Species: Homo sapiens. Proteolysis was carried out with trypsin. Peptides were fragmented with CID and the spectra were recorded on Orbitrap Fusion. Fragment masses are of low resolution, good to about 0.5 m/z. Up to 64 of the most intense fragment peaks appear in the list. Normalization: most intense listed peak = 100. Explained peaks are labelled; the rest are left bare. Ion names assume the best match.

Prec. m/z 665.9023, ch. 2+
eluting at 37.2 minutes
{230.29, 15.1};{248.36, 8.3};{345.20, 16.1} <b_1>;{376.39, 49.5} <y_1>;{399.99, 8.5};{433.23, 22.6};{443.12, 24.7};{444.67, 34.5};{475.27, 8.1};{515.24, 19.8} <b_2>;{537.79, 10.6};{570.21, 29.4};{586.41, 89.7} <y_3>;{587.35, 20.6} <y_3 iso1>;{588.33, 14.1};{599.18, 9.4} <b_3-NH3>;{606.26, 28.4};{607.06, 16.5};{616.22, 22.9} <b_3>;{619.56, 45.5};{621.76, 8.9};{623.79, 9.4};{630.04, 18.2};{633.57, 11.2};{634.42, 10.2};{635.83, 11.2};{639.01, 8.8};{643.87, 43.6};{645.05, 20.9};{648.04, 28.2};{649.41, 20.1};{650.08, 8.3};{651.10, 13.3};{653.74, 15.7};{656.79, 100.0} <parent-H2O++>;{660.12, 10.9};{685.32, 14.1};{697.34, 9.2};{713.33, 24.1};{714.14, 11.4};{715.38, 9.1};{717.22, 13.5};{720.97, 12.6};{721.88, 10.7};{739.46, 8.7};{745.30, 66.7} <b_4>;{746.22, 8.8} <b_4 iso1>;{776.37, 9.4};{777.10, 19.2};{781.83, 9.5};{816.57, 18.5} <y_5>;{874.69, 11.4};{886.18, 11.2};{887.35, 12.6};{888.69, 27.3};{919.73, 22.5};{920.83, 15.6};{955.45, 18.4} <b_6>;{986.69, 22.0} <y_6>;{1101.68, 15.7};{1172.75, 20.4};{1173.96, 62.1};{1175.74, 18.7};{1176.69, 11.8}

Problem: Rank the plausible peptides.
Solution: [+229.1629]-DK[+42.0106]TEPIK[+229.1629]
Certainty: very high

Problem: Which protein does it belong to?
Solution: Lipoamide acyltransferase component of branched-chain alpha-keto acid dehydrogenase complex, mitochondrial (DBT, P11182), residues 251 to 257.

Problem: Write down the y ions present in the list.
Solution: y1, y3, y5 and y6.

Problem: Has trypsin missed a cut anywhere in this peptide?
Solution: None present.